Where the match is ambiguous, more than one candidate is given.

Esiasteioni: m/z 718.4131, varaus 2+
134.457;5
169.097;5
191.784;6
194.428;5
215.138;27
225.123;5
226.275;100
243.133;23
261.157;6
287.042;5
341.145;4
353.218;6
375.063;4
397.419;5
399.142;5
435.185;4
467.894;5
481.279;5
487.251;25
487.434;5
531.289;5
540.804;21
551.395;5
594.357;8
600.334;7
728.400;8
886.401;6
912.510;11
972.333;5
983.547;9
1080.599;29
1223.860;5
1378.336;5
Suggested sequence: ELLPAALQLPENK
Probability correct: 0.99
Chemical formula: C65H110N16O20
Matched intensity: 53%
Bond coverage: 8 of 12
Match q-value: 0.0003
Organism: Chlamydomonas reinhardtii
Precursor neutral mass: 1434.812 Da
Peak identities: 1080.60 [y10], 215.14 [a2], 487.25 [y4], 243.13 [b2], 540.80 [y10++], 912.51 [y8], 983.55 [y9], 728.40 [y6], 594.36 [int. PAALQL], 600.33 [y5], 353.22 [int. LPAA], 261.16 [y2], 169.10 [int. PA], 225.12 [b2-H2O], 481.28 [int. PAALQ], 341.15 [int. PEN]

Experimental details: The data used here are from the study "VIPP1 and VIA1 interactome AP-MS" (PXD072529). The study covers Synechocystis sp. PCC 6803 and Chlamydomonas reinhardtii. Recorded for this sample: extract: co-immunoprecipitation eluate, in-gel trypsin digest. Proteolytic enzyme: trypsin. Fragmentation was done with HCD.